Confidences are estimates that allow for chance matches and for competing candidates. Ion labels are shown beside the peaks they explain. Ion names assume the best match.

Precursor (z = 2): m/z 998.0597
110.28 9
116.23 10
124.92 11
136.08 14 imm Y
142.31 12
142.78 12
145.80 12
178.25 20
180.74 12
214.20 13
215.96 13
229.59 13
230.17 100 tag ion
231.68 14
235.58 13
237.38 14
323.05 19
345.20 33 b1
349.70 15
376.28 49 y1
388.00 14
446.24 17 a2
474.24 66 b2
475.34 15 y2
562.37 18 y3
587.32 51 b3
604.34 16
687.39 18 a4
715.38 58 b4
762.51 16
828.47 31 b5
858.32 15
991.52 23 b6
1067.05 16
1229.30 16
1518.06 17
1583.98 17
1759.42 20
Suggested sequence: (tmt)-DEIQIYQSNLSVK(tmt)
ID confidence: 0.99
Modified residues: a TMT 6/10/11-plex tag on the N-terminus and a TMT 6/10/11-plex tag on K13
Formula: C83[13C]8H149N19[15N]2O28
Error: -2.1 ppm
Share of listed intensity explained: 58%
Bond coverage: 9 of 12
Source protein: Secernin-3 (SCRN3, Q0VDG4)
Position in protein: 409-421
Order taken from the database: Q7-L10

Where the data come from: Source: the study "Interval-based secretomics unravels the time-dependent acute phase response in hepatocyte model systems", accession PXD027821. This one is from Homo sapiens. The sample: material: secretome (cell culture supernatant). The digestion used trypsin. Mass spectrometer used: Q Exactive.